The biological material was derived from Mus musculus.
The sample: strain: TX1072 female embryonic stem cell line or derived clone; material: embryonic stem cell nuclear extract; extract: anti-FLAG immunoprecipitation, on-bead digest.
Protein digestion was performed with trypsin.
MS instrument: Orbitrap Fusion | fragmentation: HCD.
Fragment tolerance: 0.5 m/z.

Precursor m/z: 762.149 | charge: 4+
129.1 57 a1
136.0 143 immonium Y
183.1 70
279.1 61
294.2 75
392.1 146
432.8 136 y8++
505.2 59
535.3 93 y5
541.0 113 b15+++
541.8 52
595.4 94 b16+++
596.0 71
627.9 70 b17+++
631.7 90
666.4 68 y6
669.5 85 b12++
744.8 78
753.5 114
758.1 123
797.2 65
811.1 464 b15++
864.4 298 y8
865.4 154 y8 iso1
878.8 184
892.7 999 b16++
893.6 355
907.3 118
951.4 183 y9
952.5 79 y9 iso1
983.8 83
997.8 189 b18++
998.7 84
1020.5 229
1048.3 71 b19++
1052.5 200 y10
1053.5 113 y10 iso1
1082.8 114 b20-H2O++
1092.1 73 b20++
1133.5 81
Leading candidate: RPPSLVHRPPSLPGEYPLTSPTMAMASR (confidence 90%)
Elemental formula: C134H217N39O38S2; Calculated mass: 3044.5688 Da; Intensity explained: 64%; From protein: NHS-like protein 2 (Nhsl2, B1AXH1); Position in protein: 879-906; Taxon: Mus musculus; Precursor neutral mass: 3044.567 Da